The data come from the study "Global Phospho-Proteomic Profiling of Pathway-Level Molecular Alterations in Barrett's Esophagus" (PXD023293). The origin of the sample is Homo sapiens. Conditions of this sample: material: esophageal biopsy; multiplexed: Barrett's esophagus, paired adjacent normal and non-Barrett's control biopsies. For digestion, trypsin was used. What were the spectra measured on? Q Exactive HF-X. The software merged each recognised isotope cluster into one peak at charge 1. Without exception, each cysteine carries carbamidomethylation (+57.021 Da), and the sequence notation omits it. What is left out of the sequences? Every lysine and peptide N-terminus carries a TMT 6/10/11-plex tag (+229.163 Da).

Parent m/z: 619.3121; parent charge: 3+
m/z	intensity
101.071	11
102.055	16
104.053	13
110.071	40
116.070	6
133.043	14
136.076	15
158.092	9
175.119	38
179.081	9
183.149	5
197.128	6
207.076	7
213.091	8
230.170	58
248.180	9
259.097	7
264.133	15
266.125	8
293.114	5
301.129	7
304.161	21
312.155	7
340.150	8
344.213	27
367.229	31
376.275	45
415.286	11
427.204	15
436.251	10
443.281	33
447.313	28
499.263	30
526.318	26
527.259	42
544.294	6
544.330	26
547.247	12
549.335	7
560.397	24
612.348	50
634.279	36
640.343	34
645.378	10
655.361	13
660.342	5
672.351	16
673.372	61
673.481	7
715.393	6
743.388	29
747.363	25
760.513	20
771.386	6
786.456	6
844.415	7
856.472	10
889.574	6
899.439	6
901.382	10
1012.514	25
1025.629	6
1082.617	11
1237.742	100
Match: GQEAGALVMEVDHDR, confident, 98%
Modifications: only the fixed ones | Formula: C74[13C]4H127N22[15N]O27S | Calculated monoisotopic mass: 1854.9097 Da | Mass error: +2.6 ppm | Share of listed intensity explained: 23% | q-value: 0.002 | Precursor neutral mass: 1854.914 Da
Peak annotations: 101.07 = immonium Q, 102.06 = immonium E, 104.05 = immonium M, 110.07 = immonium H, 158.09 = y1-NH3, 175.12 = y1, 230.17 = cleaved tag, 427.20 = y3, 544.29 = b3, 672.35 = b5, 715.39 = a6, 743.39 = b6, 856.47 = b7, 901.38 = y7